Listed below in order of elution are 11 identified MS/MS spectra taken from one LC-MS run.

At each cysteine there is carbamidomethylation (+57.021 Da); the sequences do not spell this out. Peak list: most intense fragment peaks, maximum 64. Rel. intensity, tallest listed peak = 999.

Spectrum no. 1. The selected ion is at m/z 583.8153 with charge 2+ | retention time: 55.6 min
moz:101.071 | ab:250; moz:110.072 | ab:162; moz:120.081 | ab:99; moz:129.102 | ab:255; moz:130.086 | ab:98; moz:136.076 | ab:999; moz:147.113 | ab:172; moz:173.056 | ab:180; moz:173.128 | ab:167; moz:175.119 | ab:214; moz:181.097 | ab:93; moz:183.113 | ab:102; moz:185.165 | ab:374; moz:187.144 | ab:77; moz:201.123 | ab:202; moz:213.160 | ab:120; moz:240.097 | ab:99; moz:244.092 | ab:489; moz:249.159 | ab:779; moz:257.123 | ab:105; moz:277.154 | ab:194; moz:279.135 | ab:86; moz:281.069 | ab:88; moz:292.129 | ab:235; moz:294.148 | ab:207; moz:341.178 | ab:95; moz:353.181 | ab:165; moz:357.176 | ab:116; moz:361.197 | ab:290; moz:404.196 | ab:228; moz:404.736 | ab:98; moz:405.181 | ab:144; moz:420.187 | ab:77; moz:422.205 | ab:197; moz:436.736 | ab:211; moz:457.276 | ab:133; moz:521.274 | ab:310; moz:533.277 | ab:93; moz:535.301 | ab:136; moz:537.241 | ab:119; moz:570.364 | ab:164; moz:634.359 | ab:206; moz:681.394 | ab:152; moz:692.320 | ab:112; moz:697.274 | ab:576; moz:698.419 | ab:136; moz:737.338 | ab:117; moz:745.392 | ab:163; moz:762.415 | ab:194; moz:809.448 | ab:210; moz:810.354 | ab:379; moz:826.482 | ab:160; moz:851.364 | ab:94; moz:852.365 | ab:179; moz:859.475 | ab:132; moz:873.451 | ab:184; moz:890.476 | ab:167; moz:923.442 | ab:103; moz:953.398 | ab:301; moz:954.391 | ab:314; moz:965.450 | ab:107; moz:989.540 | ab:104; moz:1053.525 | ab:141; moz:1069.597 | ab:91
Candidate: IYQQLVQM(+15.99)K
Probability: 0.99
Modifications: oxidation on M8; Theoretical neutral mass: 1165.6165 Da; Explained intensity: 44%; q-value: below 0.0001; Neutral mass: 1165.616 Da
Matched peaks:
mz,ion
101.071,immonium Q
129.102,y1-H2O
130.086,y1-NH3
136.076,immonium Y
147.113,y1
249.159,a2
277.154,b2
294.148,y2
404.196,y3-H2O
405.181,y3-NH3
420.187,YQQ internal
422.205,y3
457.276,y4-CH4SO
521.274,y4
533.277,b4
570.364,y5-CH4SO
634.359,y5
698.419,y6-CH4SO
745.392,y6-NH3
762.415,y6
826.482,y7-CH4SO
873.451,y7-NH3
890.476,y7
989.540,y8-CH4SO

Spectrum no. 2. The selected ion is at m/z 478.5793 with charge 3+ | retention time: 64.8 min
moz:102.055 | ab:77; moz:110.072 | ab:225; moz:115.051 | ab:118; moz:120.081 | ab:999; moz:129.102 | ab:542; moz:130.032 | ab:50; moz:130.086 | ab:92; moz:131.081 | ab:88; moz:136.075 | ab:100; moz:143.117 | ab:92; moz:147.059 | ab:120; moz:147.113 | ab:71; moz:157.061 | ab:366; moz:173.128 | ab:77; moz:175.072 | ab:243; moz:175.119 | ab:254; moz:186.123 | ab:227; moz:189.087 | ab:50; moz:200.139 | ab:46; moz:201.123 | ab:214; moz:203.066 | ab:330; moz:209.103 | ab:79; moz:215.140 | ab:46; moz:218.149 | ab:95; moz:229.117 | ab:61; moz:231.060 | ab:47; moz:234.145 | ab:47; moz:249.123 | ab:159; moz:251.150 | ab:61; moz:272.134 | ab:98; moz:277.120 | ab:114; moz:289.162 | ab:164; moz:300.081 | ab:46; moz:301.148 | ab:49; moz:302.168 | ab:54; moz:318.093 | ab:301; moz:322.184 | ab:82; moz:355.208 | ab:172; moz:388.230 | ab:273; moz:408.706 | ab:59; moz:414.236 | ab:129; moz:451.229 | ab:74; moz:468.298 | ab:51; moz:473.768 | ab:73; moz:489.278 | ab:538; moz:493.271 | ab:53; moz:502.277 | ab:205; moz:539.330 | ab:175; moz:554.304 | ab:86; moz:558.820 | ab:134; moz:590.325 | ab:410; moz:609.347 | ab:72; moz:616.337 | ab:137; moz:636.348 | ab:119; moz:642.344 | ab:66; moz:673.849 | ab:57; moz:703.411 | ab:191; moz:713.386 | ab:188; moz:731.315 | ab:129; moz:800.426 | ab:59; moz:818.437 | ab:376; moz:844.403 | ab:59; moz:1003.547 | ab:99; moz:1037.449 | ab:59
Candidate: SDDLGKDLTTVNR
Probability: 0.99
Modifications: none; Theoretical neutral mass: 1432.7158 Da; Explained intensity: 52%; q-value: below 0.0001; Neutral mass: 1432.716 Da
Matched peaks:
mz,ion
173.128,TV-CO internal
175.072,a2
175.119,y1
186.123,GK internal
201.123,TV internal
203.066,b2
215.140,LT internal
229.117,DL internal
231.060,DD internal
272.134,y2-NH3
289.162,y2
300.081,b3-H2O
301.148,GKD internal
302.168,TTV internal
318.093,b3
388.230,y3
414.236,DLGK internal
473.768,y8++
489.278,y4
493.271,y9-H2O++
502.277,y9++
558.820,y10++
590.325,y5
616.337,y11++
673.849,y12++
703.411,y6
731.315,b7
800.426,y7-H2O
818.437,y7
844.403,b8
1003.547,y9

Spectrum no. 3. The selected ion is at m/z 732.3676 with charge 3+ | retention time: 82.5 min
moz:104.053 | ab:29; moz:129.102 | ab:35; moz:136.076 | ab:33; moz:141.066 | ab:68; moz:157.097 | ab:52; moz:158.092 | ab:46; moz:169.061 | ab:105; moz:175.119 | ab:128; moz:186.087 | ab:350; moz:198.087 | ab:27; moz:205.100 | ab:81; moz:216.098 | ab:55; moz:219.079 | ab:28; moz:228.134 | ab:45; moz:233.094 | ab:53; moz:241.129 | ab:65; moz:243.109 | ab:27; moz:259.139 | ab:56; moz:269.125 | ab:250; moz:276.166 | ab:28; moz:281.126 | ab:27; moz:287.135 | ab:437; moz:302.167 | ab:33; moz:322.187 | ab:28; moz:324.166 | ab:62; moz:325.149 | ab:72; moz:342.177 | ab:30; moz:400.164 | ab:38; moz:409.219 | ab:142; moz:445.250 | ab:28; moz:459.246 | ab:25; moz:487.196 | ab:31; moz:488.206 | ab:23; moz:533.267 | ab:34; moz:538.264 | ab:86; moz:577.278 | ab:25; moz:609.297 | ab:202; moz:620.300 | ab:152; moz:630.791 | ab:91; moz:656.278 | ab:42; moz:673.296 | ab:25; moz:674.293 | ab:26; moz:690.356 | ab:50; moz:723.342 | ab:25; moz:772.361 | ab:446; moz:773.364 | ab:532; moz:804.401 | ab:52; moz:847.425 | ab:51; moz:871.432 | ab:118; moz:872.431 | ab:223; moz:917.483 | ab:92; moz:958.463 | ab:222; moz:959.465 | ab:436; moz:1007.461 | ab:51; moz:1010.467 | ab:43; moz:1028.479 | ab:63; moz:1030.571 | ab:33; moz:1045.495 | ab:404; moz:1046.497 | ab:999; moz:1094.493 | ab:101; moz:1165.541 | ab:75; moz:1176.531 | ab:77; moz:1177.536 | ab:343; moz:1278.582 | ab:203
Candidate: VQPHQVDILASCNLSQETR
Probability: 0.90
Modifications: only the fixed ones; Theoretical neutral mass: 2194.0801 Da; Explained intensity: 12%; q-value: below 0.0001; Neutral mass: 2194.081 Da
Matched peaks:
mz,ion
158.092,y1-NH3
175.119,y1
228.134,b2
259.139,y2-NH3
276.166,y2
459.246,b8++
533.267,y4
620.300,y5
723.342,b13-NH3++
804.401,b7
847.425,y7
917.483,b8
1007.461,y8
1030.571,b9
1094.493,y9
Likely interfering peptide: ANTMSSVYAESFR, charge 2, m/z 731.84; its peaks: b2 186.087, b3 287.135, y2 322.187, y3 409.219, y4 538.264, y5 609.297, y6 772.361, y7 871.432, y8 958.463, y9 1045.495, y10 1176.531

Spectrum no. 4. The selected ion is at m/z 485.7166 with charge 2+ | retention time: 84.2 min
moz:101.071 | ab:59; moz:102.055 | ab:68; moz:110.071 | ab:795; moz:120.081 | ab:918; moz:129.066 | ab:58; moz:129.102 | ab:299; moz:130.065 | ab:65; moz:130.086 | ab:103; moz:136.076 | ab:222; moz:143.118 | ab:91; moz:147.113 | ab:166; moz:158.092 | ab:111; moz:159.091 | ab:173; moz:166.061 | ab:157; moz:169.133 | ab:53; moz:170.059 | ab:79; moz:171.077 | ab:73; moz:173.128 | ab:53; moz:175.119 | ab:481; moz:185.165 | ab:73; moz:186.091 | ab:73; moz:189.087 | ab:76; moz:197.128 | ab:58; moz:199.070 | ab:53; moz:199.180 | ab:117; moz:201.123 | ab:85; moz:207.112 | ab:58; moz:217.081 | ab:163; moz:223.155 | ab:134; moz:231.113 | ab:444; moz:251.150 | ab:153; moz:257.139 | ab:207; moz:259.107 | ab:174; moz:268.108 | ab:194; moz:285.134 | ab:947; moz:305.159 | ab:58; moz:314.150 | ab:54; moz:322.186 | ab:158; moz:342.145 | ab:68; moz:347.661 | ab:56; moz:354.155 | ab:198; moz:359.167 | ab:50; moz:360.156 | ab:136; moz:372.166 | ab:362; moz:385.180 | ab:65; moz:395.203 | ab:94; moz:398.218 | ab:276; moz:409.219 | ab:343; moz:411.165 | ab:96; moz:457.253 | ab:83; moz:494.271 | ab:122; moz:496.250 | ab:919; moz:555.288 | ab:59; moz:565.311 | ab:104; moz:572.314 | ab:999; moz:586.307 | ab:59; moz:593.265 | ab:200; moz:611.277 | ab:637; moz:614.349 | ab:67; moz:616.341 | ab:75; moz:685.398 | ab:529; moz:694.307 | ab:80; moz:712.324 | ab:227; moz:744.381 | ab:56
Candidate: (-17.03)-QFTDSSFR
Probability: 0.99
Modifications: cyclisation to pyroglutamate on the N-terminus; Theoretical neutral mass: 969.4192 Da; Explained intensity: 38%; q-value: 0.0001; Neutral mass: 969.419 Da
Matched peaks:
mz,ion
101.071,immonium Q
120.081,immonium F
158.092,y1-NH3
175.119,y1
231.113,a2
259.107,b2
305.159,y2-NH3
322.186,y2
342.145,b3-H2O
347.661,y6-H2O++
360.156,b3
409.219,y3
496.250,y4
593.265,y5-H2O
611.277,y5
712.324,y6

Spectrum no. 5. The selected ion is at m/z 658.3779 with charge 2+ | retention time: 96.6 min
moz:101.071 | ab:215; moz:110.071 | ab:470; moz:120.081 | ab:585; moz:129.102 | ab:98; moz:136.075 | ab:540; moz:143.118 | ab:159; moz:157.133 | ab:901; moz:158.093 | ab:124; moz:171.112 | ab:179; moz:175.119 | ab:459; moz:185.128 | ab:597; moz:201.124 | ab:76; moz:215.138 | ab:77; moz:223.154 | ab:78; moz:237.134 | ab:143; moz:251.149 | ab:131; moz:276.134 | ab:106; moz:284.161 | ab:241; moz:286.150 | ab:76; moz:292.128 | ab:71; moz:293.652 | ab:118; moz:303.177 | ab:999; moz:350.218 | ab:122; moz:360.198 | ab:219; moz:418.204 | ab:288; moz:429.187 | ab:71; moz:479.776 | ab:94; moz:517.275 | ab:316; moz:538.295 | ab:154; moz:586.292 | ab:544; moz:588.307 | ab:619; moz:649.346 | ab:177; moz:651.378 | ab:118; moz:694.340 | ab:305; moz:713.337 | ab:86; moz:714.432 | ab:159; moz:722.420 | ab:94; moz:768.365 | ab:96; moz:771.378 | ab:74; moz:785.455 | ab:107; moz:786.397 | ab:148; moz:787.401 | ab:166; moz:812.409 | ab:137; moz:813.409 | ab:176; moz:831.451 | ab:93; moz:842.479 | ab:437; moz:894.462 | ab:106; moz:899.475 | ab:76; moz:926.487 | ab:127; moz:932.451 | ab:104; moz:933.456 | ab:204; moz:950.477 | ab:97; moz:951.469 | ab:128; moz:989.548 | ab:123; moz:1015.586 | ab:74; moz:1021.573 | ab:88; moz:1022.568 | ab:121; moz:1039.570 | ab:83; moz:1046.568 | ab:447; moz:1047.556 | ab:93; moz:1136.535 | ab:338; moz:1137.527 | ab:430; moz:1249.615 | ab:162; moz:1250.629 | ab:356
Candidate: GLVGFGAGNVAVVR
Probability: 0.99
Modifications: none; Theoretical neutral mass: 1314.7408 Da; Explained intensity: 19%; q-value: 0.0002; Neutral mass: 1314.741 Da
Matched peaks:
mz,ion
120.081,immonium F
143.118,a2
158.093,y1-NH3
171.112,b2
175.119,y1
276.134,FGA internal
785.455,y8
842.479,y9
989.548,y10
1046.568,y11
Likely interfering peptide: YQHVGQVLLFQAPEAGGR, charge 3, m/z 657.35; its peaks: b2 292.128, y4 360.198, b3 429.187, y6 586.292, b6 713.337, y9 932.451

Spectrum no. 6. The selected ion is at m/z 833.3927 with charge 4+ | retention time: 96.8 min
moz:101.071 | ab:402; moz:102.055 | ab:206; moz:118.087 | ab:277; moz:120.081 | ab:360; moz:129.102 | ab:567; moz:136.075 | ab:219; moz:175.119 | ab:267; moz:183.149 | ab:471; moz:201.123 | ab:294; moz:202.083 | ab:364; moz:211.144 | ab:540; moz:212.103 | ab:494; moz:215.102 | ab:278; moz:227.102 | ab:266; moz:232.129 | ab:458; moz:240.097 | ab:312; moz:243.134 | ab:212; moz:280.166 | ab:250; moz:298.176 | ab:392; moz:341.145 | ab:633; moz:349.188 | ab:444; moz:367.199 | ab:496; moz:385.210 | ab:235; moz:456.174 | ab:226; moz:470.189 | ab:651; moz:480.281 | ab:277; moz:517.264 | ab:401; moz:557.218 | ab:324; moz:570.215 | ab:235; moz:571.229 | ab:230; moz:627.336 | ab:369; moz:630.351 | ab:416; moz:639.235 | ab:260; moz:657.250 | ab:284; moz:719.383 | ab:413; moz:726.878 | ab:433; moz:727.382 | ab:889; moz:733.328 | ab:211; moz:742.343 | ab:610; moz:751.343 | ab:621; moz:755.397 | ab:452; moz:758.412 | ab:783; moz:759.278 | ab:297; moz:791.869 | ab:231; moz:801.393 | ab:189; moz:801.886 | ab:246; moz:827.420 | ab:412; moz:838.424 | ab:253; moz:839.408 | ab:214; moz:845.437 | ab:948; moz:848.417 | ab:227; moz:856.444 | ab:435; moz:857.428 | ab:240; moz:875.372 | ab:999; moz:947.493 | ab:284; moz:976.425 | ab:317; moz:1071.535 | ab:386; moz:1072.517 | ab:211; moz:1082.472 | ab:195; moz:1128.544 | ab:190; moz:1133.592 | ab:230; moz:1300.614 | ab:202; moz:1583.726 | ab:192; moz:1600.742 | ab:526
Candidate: KSSVDIQSPEGGDNSVPLSSIEQTPNEESSNV
Probability: 0.90
Modifications: none; Theoretical neutral mass: 3329.5383 Da; Explained intensity: 51%; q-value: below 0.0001; Neutral mass: 3329.542 Da
Matched peaks:
mz,ion
101.071,immonium Q
102.055,immonium E
118.087,y1
215.102,y2-NH3
232.129,y2
280.166,PLS-H2O internal
298.176,PLS internal
341.145,PNE internal
385.210,b4-NH3
456.174,PEGGD internal
470.189,PNEE internal
517.264,b5
557.218,PNEES internal
570.215,PEGGDN internal
627.336,PLSSIE internal
630.351,b6
742.343,b15-H2O++
751.343,b15++
758.412,b7
791.869,b16-H2O++
827.420,b8-H2O
845.437,b8
875.372,y8
976.425,y9
1071.535,b10
1128.544,b11
1300.614,b13
1583.726,b16-NH3
1600.742,b16

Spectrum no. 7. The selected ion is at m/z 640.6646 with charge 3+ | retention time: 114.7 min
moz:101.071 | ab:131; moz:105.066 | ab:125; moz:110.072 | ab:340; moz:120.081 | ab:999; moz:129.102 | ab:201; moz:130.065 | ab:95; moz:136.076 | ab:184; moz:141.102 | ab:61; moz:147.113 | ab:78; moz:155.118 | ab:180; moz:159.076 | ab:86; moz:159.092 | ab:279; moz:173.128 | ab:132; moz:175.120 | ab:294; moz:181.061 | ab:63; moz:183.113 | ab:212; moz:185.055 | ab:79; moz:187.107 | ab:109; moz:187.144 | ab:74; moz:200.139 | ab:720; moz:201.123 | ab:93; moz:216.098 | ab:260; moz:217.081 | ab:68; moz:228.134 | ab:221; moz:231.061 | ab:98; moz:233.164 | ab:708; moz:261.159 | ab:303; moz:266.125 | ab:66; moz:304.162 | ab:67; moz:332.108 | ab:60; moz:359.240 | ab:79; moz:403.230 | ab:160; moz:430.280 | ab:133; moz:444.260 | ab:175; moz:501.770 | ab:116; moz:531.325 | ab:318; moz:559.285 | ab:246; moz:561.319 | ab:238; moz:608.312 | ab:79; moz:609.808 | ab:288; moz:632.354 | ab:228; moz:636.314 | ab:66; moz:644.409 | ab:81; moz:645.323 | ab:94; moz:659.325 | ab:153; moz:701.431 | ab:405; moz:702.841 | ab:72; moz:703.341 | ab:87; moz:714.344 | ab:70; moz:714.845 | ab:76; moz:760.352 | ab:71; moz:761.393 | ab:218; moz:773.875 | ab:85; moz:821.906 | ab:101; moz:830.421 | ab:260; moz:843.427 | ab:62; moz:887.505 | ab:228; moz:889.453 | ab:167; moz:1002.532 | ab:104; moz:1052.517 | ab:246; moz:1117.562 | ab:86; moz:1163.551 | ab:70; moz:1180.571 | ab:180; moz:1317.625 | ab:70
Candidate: FLLTQHQYQEAMAALR
Probability: 0.99
Modifications: none; Theoretical neutral mass: 1918.9724 Da; Explained intensity: 48%; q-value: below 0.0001; Neutral mass: 1918.972 Da
Matched peaks:
mz,ion
101.071,immonium Q
110.072,immonium H
120.081,immonium F
136.076,immonium Y
175.120,y1
233.164,a2
261.159,b2
266.125,QH internal
359.240,y3
430.280,y4
561.319,y5
632.354,y6
636.314,b10-NH3++
659.325,y11++
714.344,y12-H2O++
714.845,y12-NH3++
761.393,y7
773.875,y13++
821.906,y14-NH3++
830.421,y14++
889.453,y8
1052.517,y9
1163.551,y10-NH3
1180.571,y10
1317.625,y11
Likely interfering peptide: NLSQILSDREEIAHHM(+15.99)QSTLDDATDDWGIKVER, charge 6, m/z 640.64; its peaks: b2 228.134, y2 304.162, y3 403.230, y4 531.325, y5 644.409, y6 701.431, y7 887.505, y8 1002.532, y9 1117.562

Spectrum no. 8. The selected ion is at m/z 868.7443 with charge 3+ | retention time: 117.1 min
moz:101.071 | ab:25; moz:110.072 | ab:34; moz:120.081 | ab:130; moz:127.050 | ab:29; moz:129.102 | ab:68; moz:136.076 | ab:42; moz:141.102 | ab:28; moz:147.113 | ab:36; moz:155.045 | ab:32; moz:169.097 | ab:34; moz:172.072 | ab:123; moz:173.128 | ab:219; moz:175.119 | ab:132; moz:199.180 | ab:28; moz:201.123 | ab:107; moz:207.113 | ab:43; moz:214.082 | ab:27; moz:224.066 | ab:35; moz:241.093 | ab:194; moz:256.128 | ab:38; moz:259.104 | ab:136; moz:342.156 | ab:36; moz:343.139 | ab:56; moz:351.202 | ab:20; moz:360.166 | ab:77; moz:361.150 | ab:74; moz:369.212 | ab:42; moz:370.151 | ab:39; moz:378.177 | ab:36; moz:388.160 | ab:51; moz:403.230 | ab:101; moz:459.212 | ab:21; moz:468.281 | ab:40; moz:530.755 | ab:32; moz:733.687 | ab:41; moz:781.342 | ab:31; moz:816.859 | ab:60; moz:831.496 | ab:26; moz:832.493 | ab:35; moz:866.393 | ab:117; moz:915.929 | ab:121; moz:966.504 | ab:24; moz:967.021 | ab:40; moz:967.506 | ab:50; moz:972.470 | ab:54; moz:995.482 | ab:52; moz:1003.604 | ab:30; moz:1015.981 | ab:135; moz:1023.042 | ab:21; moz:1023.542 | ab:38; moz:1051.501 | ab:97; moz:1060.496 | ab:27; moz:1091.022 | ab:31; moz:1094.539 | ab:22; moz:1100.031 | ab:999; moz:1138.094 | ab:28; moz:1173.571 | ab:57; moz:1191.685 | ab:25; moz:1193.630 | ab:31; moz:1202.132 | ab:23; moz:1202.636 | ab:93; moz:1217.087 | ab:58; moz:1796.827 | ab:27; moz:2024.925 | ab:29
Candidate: GNSFPASLVVAAEEGDREQEDLDR
Probability: 0.99
Modifications: none; Theoretical neutral mass: 2603.2100 Da; Explained intensity: 71%; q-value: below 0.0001; Neutral mass: 2603.211 Da
Matched peaks:
mz,ion
101.071,immonium Q
120.081,immonium F
141.102,PA-CO internal
155.045,b2-NH3
169.097,PA internal
172.072,b2
173.128,SL-CO internal
175.119,y1
201.123,SL internal
241.093,b3-H2O
256.128,PAS internal
259.104,b3
369.212,PASL internal
388.160,b4-H2O
403.230,y3
468.281,PASLV internal
530.755,y8++
781.342,y13++
816.859,y14++
866.393,y15++
915.929,y16++
972.470,y17++
1015.981,y18++
1051.501,y19++
1060.496,y8
1091.022,y20-H2O++
1100.031,y20++
1173.571,y21++
1217.087,y22++

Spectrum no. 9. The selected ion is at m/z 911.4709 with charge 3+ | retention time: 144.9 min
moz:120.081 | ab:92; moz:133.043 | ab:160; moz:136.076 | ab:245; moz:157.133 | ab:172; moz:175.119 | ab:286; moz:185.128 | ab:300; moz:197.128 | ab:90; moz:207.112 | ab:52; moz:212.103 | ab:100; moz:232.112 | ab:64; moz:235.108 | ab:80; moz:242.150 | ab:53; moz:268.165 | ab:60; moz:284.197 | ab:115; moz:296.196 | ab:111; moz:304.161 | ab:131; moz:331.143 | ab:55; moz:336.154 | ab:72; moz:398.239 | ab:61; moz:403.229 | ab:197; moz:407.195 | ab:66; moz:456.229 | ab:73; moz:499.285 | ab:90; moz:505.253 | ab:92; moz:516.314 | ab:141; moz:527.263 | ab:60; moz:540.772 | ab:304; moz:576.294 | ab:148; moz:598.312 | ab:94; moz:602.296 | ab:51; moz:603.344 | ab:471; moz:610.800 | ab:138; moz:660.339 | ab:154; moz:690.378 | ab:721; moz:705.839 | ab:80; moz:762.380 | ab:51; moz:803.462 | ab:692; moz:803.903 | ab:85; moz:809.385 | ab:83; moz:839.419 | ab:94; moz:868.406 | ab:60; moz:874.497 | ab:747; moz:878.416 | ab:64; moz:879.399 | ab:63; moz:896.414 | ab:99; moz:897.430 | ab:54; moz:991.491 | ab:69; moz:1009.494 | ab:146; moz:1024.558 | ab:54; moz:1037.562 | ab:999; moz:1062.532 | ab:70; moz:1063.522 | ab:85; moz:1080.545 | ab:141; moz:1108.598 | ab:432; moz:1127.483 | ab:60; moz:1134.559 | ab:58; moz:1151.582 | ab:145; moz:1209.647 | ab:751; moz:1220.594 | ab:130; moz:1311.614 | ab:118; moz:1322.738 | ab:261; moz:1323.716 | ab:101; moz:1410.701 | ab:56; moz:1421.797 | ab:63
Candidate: AIVNTYM(+15.99)SLAACVITAYALSSLVER
Probability: 0.99
Modifications: oxidation on M7; Theoretical neutral mass: 2731.3925 Da; Explained intensity: 76%; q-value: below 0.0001; Neutral mass: 2731.391 Da
Matched peaks:
mz,ion
133.043,immonium C(cam)
136.076,immonium Y
157.133,a2
175.119,y1
185.128,b2
207.112,AY-CO internal
235.108,AY internal
284.197,b3
304.161,y2
331.143,ACV internal
336.154,TAY internal
398.239,b4
403.229,y3
407.195,TAYA internal
499.285,b5
516.314,y4
603.344,y5
690.378,y6
803.462,y7
809.385,b7
874.497,y8
879.399,b8-NH3
896.414,b8
991.491,b9-H2O
1009.494,b9
1037.562,y9
1062.532,b10-H2O
1080.545,b10
1108.598,y10
1134.559,b11-NH3
1151.582,b11
1209.647,y11
1311.614,b12
1322.738,y12
1421.797,y13

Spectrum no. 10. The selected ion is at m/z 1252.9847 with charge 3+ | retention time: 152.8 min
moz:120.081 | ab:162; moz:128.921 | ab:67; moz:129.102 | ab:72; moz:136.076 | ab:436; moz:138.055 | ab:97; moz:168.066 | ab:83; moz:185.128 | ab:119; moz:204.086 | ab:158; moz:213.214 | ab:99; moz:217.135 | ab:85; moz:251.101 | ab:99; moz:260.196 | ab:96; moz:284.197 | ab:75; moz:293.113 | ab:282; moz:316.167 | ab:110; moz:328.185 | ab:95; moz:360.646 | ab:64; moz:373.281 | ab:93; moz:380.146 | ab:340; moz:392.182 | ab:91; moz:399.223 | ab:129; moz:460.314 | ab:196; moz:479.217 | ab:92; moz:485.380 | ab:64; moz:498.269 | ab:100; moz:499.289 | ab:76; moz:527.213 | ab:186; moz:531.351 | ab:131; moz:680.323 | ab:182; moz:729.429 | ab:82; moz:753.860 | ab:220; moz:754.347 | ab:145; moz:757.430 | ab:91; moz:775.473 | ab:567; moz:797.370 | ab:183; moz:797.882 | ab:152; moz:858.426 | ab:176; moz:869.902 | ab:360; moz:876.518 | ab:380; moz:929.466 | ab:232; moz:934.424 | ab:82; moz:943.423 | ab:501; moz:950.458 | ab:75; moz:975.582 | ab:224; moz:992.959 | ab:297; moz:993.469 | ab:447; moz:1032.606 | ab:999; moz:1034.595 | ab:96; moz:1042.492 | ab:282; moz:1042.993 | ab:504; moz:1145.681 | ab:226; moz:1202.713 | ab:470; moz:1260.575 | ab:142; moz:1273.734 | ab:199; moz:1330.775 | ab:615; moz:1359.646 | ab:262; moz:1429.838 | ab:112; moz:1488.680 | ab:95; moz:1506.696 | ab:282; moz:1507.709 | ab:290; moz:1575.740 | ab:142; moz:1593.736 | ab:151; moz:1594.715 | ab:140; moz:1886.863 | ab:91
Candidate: IAVDGPFGTASEDVFSYEVVMLVGAGIGVTPFASILK
Probability: 0.99
Modifications: none; Theoretical neutral mass: 3755.9372 Da; Explained intensity: 63%; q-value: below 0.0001; Neutral mass: 3755.932 Da
Matched peaks:
mz,ion
120.081,immonium F
129.102,y1-H2O
136.076,immonium Y
185.128,b2
251.101,SY internal
260.196,y2
284.197,b3
293.113,YE internal
316.167,PFA internal
328.185,EVV internal
373.281,y3
380.146,SYE internal
392.182,YEV internal
399.223,b4
460.314,y4
527.213,FSYE internal
531.351,y5
775.473,y7
858.426,b9
876.518,y8
929.466,b10
975.582,y9
1032.606,y10
1145.681,y11
1202.713,y12
1260.575,b13
1273.734,y13
1330.775,y14
1359.646,b14
1429.838,y15
1488.680,b15-H2O
1506.696,b15
1507.709,b15 13C
1575.740,b16-H2O
1593.736,b16

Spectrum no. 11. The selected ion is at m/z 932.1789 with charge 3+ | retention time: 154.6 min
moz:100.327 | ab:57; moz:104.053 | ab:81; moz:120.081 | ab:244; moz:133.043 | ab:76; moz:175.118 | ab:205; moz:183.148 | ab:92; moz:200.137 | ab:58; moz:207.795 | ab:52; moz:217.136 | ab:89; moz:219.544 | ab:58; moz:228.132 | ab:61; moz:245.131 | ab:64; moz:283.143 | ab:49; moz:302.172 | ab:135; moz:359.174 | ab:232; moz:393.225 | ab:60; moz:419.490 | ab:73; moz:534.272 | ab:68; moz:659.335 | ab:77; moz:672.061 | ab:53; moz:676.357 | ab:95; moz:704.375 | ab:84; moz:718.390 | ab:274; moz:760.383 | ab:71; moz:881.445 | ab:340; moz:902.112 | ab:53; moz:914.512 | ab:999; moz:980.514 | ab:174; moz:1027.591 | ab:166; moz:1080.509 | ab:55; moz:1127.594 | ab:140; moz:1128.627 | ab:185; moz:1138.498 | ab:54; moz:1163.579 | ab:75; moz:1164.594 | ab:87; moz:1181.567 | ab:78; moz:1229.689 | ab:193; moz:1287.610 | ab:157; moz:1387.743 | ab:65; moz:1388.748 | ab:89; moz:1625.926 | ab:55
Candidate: MLNLGFTIGSFLLSATTLPLGILMDR
Probability: 0.90
Modifications: none; Theoretical neutral mass: 2793.5173 Da; Explained intensity: 55%; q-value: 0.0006; Neutral mass: 2793.515 Da
Matched peaks:
mz,ion
104.053,immonium M
120.081,immonium F
175.118,y1
200.137,LN-CO internal
217.136,a2
228.132,LN internal
245.131,b2
359.174,b3
534.272,y4
704.375,y6
914.512,y8
1027.591,y9
1128.627,y10
1163.579,b11-H2O
1229.689,y11
1387.743,y13
1388.748,y13 13C

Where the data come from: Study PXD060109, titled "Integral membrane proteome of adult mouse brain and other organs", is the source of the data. Material from Mus musculus was analysed. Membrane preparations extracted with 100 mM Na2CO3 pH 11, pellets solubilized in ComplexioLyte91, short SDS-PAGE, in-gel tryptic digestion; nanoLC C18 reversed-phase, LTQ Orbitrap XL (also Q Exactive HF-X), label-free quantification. Conditions of this sample: genotype: wild type; material: spleen; extract: integral membrane fraction (carbonate-extracted); time: adult. Digestion of the proteins employed trypsin.